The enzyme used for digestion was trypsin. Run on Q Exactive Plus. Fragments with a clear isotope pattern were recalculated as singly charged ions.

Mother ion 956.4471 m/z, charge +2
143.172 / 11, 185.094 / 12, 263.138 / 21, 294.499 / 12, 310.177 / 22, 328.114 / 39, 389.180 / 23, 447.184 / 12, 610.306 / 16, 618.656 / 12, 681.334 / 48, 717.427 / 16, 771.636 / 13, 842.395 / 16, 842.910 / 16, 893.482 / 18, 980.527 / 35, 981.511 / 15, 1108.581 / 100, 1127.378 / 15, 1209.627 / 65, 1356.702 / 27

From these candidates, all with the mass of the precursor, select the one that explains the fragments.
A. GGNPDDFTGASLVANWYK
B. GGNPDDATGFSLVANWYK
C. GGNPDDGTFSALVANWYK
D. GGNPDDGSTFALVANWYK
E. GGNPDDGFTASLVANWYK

The answer is A. For the b and y ions, the match counts are 9 for A, 7 for B, 6 for C, 6 for D and 7 for E.

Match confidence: near certain
Annotation: 1108.581 is y10, 1209.627 is y11, 681.334 is y5, 328.114 is PDD internal, 980.527 is y8, 1356.702 is y12, 310.177 is y2, 893.482 is y7, 610.306 is y4, 842.395 is y15++